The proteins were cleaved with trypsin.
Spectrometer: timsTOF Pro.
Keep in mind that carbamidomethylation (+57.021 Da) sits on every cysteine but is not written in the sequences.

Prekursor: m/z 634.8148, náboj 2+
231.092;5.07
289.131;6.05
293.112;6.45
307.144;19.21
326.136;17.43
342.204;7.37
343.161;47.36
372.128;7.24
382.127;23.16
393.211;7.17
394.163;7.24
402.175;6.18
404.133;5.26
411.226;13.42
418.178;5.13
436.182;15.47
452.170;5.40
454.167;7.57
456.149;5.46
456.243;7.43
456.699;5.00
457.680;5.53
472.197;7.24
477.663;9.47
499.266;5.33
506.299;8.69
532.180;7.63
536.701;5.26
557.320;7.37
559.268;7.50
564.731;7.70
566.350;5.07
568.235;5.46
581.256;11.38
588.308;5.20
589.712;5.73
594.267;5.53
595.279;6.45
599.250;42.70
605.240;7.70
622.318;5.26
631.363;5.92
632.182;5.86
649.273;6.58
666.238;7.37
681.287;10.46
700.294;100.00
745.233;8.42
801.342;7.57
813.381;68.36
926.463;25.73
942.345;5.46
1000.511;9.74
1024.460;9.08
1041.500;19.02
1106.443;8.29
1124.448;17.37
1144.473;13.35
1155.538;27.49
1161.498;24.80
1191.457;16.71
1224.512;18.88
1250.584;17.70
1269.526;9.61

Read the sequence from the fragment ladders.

The precursor appears at m/z 634.8148 with charge 2+; its neutral mass is 1267.615 Da.

For the y series, read from the C-terminus and start from water plus a proton (19.018):
y2 307.144: +288.126 = a gap, perhaps C(+57.02) + K
y3 436.182: +129.038 = E
y4 599.250: +163.068 = Y
y5 700.294: +101.044 = T
y6 813.381: +113.087 = L/I
y7 926.463: +113.082 = L/I
y8 1041.500: +115.037 = D
y9 1155.538: +114.038 = N
What remains between the final y ion and the whole peptide (MH+)? 113.08 = L/I

b ladder from the N-terminus, baseline proton = 1.007:
b 343.161: +342.154 = a stretch that the mass alone does not identify
b 456.243: +113.082 = L/I

Reading, N- to C-terminus: LNDLLTYE[288.126] (unresolved stretches are given as masses). Mass does not tell L from I, so L stands for either.

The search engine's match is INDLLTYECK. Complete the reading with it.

288.126: C(+57.02)K, 288.126 by calculation
Total: 1267.612 Da calculated, 1267.615 Da from the precursor.

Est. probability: 99%
Annotation: [(289.13, "y2-H2O"), (293.11, "int YE"), (307.14, "y2"), (326.14, "b3-NH3"), (342.20, "int DLL"), (343.16, "b3"), (394.16, "int TYE"), (418.18, "y3-H2O"), (436.18, "y3"), (456.24, "b4"), (599.25, "y4"), (700.29, "y5"), (813.38, "y6"), (926.46, "y7"), (1024.46, "y8-NH3"), (1041.50, "y8"), (1155.54, "y9")]